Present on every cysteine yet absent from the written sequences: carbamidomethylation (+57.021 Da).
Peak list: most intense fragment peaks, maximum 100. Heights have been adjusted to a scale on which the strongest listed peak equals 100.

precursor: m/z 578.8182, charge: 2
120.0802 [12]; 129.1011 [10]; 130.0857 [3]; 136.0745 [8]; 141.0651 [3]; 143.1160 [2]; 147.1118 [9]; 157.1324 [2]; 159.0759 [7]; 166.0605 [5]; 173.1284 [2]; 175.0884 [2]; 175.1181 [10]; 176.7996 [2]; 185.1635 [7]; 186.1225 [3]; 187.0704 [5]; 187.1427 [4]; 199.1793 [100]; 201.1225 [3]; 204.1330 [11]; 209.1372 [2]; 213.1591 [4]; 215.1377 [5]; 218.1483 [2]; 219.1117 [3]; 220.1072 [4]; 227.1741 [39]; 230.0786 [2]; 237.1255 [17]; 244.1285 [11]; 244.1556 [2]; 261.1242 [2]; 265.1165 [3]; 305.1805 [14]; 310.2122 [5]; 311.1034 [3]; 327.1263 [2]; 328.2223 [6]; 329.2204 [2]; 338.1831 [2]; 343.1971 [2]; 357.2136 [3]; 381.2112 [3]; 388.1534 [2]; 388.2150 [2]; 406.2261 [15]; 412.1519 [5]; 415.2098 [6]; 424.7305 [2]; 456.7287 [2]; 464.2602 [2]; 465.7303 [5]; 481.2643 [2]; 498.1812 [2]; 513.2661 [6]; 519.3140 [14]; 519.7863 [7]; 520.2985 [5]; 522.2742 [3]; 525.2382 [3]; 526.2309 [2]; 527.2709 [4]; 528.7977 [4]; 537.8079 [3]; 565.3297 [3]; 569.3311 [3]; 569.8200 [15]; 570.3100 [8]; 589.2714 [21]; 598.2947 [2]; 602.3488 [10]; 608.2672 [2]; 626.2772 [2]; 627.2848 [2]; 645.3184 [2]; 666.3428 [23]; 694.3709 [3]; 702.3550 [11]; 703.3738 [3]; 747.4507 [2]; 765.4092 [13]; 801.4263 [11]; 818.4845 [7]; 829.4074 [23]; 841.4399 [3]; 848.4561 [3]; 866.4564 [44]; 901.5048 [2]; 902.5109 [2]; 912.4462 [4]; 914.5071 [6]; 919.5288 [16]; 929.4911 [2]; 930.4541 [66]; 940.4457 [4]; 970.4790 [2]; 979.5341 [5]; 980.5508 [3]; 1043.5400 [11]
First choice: LLTYM[Oxidation]LTTGK (confidence 99%)
Formula: C52H89N11O16S
Calculated mass: 1155.6209 Da
Mass error: +0.8 ppm
Peak identities: {"199.1793": "a2+", "930.4541": "y8+", "866.4564": "y8-CH4SO+", "227.1741": "b2+", "829.4074": "y7+", "666.3428": "y6+", "406.2261": "y4+", "519.3140": "y5+", "305.1805": "y3+", "765.4092": "y7-CH4SO+", "204.1330": "y2+", "1043.5400": "y9+", "129.1011": "y1-H2O+", "602.3488": "y6-CH4SO+", "147.1118": "y1+", "136.0745": "imm Y", "159.0759": "TG internal", "415.2098": "y7++", "513.2661": "y9-H2O++", "328.2223": "b3+", "465.7303": "y8++", "412.1519": "TYM[Oxidation] internal", "215.1377": "LT internal", "979.5341": "y9-CH4SO+", "310.2122": "b3-H2O+", "187.1427": "LT-CO internal", "912.4462": "y8-H2O+", "311.1034": "YM[Oxidation] internal", "130.0857": "y1-NH3+", "141.0651": "TG-H2O internal", "525.2382": "LTYM[Oxidation] internal", "522.2742": "y9++", "265.1165": "TY internal", "186.1225": "y2-H2O+", "456.7287": "y8-H2O++", "388.2150": "y4-H2O+", "261.1242": "M[Oxidation]L internal"}

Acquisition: The sample is from Caenorhabditis elegans. Sample conditions: material: embryos; treatment: heat stress (26 °C); extract: GFP-Trap immunoprecipitation. enzyme=trypsin. Acquisition: HCD on Orbitrap Exploris 480.